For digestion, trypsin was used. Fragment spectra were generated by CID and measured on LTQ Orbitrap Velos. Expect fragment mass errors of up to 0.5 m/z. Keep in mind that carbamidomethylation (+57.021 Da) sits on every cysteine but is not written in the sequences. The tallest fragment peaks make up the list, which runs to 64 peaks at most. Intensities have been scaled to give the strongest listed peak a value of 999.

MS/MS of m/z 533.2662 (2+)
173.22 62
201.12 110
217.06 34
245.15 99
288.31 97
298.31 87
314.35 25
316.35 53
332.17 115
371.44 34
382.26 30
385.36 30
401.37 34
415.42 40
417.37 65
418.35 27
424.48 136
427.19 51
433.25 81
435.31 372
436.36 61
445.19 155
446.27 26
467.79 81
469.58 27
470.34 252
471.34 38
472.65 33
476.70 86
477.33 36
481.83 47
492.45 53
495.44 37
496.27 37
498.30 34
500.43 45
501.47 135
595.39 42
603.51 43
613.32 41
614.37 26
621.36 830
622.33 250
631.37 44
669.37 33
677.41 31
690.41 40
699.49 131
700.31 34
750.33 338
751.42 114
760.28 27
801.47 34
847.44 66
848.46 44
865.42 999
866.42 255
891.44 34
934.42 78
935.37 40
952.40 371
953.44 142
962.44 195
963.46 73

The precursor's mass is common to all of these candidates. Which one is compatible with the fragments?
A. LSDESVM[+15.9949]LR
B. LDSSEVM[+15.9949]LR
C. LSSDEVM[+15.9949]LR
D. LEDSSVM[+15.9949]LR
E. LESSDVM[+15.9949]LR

Best fit: A
Matched fragment ions of the b and y series: 13 for A, 9 for B, 10 for C, 8 for D and 7 for E.

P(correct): 99%
Fragment annotation: 865.42 -> y(7); 621.36 -> y(5); 435.31 -> y(3); 952.40 -> y(8); 750.33 -> y(6); 866.42 -> y(7) isotope; 622.33 -> y(5) isotope; 445.19 -> b(4); 953.44 -> y(8) isotope; 751.42 -> y(6) isotope; 201.12 -> b(2); 288.31 -> y(2); 476.70 -> y(8)²⁺; 467.79 -> y(8)-H2O²⁺; 433.25 -> y(7)²⁺; 934.42 -> y(8)-H2O; 847.44 -> y(7)-H2O; 173.22 -> a(2); 436.36 -> y(3) isotope; 427.19 -> b(4)-H2O; 631.37 -> b(6); 613.32 -> b(6)-H2O; 891.44 -> b(8); 760.28 -> b(7)-H2O; 446.27 -> b(4) isotope